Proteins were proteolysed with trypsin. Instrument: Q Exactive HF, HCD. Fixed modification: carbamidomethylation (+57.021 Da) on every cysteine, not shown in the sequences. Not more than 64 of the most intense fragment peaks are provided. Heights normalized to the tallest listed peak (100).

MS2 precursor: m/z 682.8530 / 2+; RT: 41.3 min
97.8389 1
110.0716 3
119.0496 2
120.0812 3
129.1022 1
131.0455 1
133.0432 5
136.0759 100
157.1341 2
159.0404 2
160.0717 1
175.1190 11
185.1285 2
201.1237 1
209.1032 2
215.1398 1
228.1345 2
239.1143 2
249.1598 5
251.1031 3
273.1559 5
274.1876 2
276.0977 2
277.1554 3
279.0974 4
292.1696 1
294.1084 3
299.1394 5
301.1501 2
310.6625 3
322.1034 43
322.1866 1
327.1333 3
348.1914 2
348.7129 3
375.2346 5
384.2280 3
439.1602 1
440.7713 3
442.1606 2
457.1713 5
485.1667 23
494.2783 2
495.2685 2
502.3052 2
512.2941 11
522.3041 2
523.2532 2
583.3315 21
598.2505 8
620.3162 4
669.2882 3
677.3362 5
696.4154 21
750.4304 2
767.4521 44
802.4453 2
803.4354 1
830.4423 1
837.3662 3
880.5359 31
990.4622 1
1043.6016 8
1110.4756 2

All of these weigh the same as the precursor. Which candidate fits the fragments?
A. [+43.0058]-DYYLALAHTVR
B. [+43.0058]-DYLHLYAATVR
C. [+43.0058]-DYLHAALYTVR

(A)
Count the b and y ions that match: 20 for A, 8 for B and 8 for C.

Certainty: fairly high
Ions assigned: 110.0716 -> imm(H); 131.0455 -> a1; 136.0759 -> imm(Y); 157.1341 -> int(LA-28); 159.0404 -> b1; 175.1190 -> y1; 185.1285 -> int(LA); 201.1237 -> int(TV); 209.1032 -> int(AH); 239.1143 -> int(HT); 249.1598 -> int(YL-28); 274.1876 -> y2; 277.1554 -> int(YL); 292.1696 -> y5^2; 294.1084 -> a2; 299.1394 -> int(YY-28); 322.1034 -> b2; 322.1866 -> int(LAH); 327.1333 -> int(YY); 348.1914 -> int(YLA); 348.7129 -> y6^2; 375.2346 -> y3; 384.2280 -> y7^2; 440.7713 -> y8^2; 457.1713 -> a3; 485.1667 -> b3; 494.2783 -> y4-18; 495.2685 -> y4-17; 512.2941 -> y4; 522.3041 -> y9^2; 583.3315 -> y5; 598.2505 -> b4; 669.2882 -> b5; 696.4154 -> y6; 750.4304 -> y7-17; 767.4521 -> y7; 880.5359 -> y8; 990.4622 -> b8; 1043.6016 -> y9